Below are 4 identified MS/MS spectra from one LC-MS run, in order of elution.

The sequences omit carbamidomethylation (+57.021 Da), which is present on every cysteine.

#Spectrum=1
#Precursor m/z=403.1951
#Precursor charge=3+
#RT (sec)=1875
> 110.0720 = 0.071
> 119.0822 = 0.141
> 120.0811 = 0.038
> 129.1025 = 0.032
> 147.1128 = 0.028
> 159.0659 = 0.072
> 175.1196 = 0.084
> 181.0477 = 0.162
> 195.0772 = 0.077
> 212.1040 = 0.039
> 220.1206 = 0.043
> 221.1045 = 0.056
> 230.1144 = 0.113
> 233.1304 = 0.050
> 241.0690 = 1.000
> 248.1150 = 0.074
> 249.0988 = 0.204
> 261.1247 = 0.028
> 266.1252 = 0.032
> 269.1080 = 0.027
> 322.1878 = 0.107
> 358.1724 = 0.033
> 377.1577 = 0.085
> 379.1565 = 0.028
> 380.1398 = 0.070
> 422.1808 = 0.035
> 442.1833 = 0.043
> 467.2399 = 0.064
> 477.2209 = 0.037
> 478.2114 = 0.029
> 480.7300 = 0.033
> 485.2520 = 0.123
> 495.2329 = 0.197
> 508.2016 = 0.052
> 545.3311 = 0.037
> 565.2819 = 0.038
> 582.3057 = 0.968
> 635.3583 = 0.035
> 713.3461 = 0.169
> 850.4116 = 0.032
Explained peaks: 110.07 is H immonium, 120.08 is F immonium, 175.12 is y1, 212.10 is b2-H2O, 230.11 is b2, 233.13 is internal-PY-CO, 261.12 is internal-PY, 266.13 is internal-QH, 269.11 is internal-HM, 322.19 is y2, 358.17 is b3, 467.24 is y3-H2O, 477.22 is b4-H2O, 485.25 is y3, 495.23 is b4, 565.28 is y4-NH3, 582.31 is y4, 713.35 is y5, 850.41 is y6
Ranked matches:
- TQQHMPYFR (confidence 99%)

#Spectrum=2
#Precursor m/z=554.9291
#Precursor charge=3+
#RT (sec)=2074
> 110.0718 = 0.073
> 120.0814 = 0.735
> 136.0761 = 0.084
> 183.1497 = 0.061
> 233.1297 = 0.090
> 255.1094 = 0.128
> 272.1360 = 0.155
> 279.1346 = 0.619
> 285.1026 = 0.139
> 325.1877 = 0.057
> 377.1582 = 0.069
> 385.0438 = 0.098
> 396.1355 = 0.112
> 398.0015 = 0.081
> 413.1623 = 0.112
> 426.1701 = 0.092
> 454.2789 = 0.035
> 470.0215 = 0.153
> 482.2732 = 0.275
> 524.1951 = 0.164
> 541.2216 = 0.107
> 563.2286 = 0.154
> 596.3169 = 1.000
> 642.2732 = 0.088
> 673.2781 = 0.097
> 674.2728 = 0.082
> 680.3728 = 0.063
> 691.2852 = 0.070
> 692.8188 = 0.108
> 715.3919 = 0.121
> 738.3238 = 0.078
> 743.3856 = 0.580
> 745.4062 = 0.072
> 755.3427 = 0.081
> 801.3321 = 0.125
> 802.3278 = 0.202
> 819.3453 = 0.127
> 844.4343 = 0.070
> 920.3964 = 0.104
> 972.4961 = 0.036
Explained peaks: 110.07 is H immonium, 120.08 is F immonium, 136.08 is Y immonium, 233.13 is b4-NH3++, 255.11 is b2-NH3, 272.14 is b2, 279.13 is y2, 285.10 is internal-HM[Oxidation], 325.19 is internal-PIN, 413.16 is internal-QHM[Oxidation], 426.17 is y3, 454.28 is a4, 482.27 is b4, 541.22 is internal-QQHM[Oxidation], 563.23 is y4, 596.32 is b5, 691.29 is y5, 715.39 is a6, 743.39 is b6, 802.33 is y6-NH3, 819.35 is y6, 844.43 is b7, 920.40 is y7, 972.50 is b8
Ranked matches:
- DRPINFTQQHM[Oxidation]PY (confidence 99%)

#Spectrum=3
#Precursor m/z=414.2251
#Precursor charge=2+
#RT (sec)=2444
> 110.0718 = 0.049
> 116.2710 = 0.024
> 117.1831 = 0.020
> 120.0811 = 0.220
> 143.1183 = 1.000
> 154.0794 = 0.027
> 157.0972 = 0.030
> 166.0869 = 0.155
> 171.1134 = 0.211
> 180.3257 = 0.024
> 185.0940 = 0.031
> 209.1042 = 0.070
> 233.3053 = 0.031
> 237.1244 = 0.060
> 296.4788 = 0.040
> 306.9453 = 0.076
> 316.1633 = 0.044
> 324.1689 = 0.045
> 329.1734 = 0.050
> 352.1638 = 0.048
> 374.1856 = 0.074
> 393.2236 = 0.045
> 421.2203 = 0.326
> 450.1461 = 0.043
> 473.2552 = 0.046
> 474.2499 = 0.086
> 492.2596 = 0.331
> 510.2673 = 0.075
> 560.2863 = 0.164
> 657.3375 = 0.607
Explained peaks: 110.07 is H immonium, 120.08 is F immonium, 143.12 is a2, 157.10 is internal-PS-CO, 166.09 is y1, 171.11 is b2, 185.09 is internal-PS, 209.10 is internal-HA, 237.12 is y2, 324.17 is internal-SVH, 329.17 is y6++, 374.19 is y3, 421.22 is internal-PSVH, 473.26 is y4, 492.26 is internal-PSVHA, 560.29 is y5, 657.34 is y6
Ranked matches:
- GLPSVHAF (confidence 99%)

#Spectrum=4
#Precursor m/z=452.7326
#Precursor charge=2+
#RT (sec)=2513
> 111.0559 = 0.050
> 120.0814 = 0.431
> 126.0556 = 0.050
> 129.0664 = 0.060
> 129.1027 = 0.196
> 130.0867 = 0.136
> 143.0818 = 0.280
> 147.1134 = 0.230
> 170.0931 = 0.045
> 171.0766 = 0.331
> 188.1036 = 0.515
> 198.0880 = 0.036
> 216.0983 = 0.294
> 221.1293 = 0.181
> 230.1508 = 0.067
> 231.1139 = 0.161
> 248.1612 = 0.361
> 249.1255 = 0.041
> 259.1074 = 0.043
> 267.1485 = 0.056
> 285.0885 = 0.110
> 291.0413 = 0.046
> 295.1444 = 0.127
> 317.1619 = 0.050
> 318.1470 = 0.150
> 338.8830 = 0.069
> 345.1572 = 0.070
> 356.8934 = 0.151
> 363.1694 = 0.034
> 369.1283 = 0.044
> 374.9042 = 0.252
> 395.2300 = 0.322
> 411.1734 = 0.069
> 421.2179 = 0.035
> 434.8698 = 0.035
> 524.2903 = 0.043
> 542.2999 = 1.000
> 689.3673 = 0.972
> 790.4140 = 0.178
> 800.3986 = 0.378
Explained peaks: 120.08 is F immonium, 129.10 is y1-H2O, 130.09 is y1-NH3, 147.11 is y1, 188.10 is a2, 198.09 is b2-H2O, 216.10 is b2, 221.13 is internal-TF-CO, 230.15 is y2-H2O, 231.11 is internal-TF-H2O, 248.16 is y2, 249.13 is internal-TF, 267.15 is internal-FF-CO, 295.14 is internal-FF, 345.16 is b3-H2O, 363.17 is b3, 395.23 is y3, 524.29 is y4-H2O, 542.30 is y4, 689.37 is y5, 790.41 is y6
Ranked matches:
- NTFFFTK (confidence 99%)

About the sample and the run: The sample material stems from Homo sapiens. Fragmentation: HCD.